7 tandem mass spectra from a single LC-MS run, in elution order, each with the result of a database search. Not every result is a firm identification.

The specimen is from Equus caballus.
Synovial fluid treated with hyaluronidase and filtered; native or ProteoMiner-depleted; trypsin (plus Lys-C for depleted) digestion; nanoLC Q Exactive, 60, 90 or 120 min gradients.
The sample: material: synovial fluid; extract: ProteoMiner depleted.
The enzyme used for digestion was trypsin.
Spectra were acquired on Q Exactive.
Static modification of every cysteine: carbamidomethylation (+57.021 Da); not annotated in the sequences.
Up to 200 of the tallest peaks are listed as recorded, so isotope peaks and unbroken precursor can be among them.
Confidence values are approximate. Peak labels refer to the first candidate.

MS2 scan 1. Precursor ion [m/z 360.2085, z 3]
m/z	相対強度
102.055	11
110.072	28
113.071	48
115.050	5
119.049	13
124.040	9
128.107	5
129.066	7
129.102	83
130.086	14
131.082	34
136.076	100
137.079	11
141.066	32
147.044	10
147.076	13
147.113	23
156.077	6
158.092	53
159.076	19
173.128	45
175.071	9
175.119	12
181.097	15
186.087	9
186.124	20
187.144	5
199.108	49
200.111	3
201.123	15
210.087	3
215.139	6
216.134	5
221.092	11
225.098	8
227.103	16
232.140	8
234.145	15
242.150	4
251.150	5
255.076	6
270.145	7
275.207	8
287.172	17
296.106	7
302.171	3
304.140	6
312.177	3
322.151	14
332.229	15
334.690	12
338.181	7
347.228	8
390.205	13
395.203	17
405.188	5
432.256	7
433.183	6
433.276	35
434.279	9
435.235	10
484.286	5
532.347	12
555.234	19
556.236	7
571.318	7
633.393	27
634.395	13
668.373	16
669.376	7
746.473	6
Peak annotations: [(147.113, "y1"), (275.207, "y2"), (332.229, "y3"), (433.276, "y4"), (532.347, "y5"), (633.393, "y6"), (746.473, "y7"), (159.076, "b2"), (129.102, "y1-H2O"), (130.086, "y1-NH3"), (141.066, "b2-H2O"), (131.082, "a2"), (287.172, "TGK internal"), (302.171, "SIT internal"), (434.279, "y4 M+1"), (634.395, "y6 M+1")]
Proposed peptides:
* GTSSITVTGKK | 99%
Elemental formula: C45H83N13O17; Share of listed intensity explained: 31%

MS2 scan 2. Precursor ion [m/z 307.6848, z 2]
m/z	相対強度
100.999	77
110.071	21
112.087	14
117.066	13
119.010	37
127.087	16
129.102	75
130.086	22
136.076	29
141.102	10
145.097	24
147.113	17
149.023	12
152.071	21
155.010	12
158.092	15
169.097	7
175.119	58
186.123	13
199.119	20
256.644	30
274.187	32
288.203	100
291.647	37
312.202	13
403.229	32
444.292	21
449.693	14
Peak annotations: none
Proposed peptides: no reliable match

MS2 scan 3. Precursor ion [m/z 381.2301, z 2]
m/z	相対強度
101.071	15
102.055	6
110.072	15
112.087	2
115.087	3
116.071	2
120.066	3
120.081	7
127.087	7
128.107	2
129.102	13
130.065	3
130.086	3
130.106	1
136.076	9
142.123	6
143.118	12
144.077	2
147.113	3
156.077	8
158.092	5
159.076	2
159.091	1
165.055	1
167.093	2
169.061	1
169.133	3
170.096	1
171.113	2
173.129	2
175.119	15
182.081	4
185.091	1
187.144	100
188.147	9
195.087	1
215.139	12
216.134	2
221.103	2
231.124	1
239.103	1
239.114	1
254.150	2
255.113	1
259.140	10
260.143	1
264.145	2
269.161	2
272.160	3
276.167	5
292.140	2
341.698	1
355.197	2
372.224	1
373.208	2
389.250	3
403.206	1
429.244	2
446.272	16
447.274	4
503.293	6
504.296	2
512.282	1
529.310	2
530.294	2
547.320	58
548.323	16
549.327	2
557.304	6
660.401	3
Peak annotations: [(175.119, "y1"), (389.250, "y3"), (547.320, "y5"), (660.401, "y6"), (215.139, "b2"), (272.160, "b3"), (373.208, "b4"), (158.092, "y1-NH3"), (529.310, "y5-H2O"), (530.294, "y5-NH3"), (254.150, "b3-H2O"), (355.197, "b4-H2O"), (187.144, "a2"), (372.224, "parent-H2O 2+"), (143.118, "IG-CO internal"), (159.076, "GT internal"), (171.113, "IG internal"), (112.087, "imm(R-NH3)"), (188.147, "a2 M+1"), (548.323, "y5 M+1"), (549.327, "y5 M+2")]
Proposed peptides:
* TIGTTLR | 45%
* TLGTTLR | 45%
Leucine and isoleucine cannot be told apart here.

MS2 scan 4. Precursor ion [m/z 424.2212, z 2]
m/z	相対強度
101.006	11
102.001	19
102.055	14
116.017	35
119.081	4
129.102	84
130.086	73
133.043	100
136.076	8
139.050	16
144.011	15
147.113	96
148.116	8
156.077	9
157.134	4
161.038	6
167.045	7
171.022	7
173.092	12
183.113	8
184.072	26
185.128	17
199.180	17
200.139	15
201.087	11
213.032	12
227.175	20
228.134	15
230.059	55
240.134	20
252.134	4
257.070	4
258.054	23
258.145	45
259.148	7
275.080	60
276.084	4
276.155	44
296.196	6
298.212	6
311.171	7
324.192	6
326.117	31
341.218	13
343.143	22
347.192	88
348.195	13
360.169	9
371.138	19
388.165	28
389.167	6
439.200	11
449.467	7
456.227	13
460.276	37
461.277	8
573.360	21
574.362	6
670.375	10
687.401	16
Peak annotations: [(147.113, "y1"), (276.155, "y2"), (347.192, "y3"), (460.276, "y4"), (573.360, "y5"), (687.401, "y6"), (275.080, "b2"), (388.165, "b3"), (129.102, "y1-H2O"), (130.086, "y1-NH3"), (258.145, "y2-H2O"), (670.375, "y6-NH3"), (257.070, "b2-H2O"), (258.054, "b2-NH3"), (371.138, "b3-NH3"), (133.043, "a1"), (360.169, "a3"), (157.134, "LA-CO internal"), (173.092, "AE-CO internal"), (185.128, "LA internal"), (199.180, "LL-CO internal"), (200.139, "NL-CO internal"), (201.087, "AE internal"), (227.175, "LL internal"), (228.134, "NL internal"), (298.212, "LLA internal"), (341.218, "NLL internal"), (102.055, "imm(E)"), (148.116, "y1 M+1"), (259.148, "y2-H2O M+1"), (276.084, "b2 M+1"), (348.195, "y3 M+1"), (389.167, "b3 M+1"), (461.277, "y4 M+1"), (574.362, "y5 M+1")]
Proposed peptides:
* CNLLAEK | 99%
Elemental formula: C35H62N10O12S; Share of listed intensity explained: 72%

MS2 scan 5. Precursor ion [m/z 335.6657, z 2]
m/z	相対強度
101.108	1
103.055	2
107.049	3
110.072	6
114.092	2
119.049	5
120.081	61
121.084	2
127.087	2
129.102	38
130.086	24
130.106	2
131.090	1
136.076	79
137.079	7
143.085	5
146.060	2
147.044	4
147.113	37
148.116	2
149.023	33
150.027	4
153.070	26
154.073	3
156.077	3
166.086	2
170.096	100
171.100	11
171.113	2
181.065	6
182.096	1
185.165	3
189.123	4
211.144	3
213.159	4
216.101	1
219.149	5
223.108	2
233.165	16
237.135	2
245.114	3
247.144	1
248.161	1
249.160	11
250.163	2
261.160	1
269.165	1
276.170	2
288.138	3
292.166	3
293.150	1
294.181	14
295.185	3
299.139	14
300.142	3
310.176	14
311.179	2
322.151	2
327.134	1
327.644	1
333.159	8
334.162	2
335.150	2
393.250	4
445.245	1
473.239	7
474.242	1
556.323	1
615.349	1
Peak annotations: none
Proposed peptides: no peptide assigned

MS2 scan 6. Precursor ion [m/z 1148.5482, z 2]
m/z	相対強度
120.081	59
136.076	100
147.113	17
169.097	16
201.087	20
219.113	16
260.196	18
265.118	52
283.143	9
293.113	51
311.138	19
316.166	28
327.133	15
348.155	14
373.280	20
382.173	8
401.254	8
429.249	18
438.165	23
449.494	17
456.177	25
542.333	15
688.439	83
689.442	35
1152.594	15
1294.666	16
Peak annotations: [(147.113, "y1"), (260.196, "y2"), (373.280, "y3"), (688.439, "y6"), (1152.594, "y10"), (1294.666, "y12"), (293.113, "b2"), (456.177, "b3"), (438.165, "b3-H2O"), (265.118, "a2"), (169.097, "PA internal"), (201.087, "AE internal"), (219.113, "FA internal"), (283.143, "YF-CO internal"), (311.138, "YF internal"), (316.166, "PAF internal"), (327.133, "YY internal"), (348.155, "FAE internal"), (382.173, "YFA internal"), (429.249, "PAFI internal"), (542.333, "PAFIL internal"), (120.081, "imm(F)"), (136.076, "imm(Y)"), (689.442, "y6 M+1")]
Proposed peptides:
* EYYFAEAQAADFSDPAFILK | 90%
Elemental formula: C109H150N22O33; Share of listed intensity explained: 96%

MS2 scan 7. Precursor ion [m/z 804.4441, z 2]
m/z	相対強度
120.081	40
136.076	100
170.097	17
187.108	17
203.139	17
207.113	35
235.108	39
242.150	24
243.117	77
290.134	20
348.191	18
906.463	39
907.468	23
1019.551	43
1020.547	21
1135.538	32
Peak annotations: [(906.463, "y8"), (1019.551, "y9"), (235.108, "b2"), (348.191, "b3"), (207.113, "a2"), (242.150, "LQ internal"), (120.081, "imm(F)"), (136.076, "imm(Y)"), (907.468, "y8 M+1"), (1020.547, "y9 M+1")]
Proposed peptides:
* AYLQILGEELGFVR | 90%
Elemental formula: C75H118N18O21; Share of listed intensity explained: 68%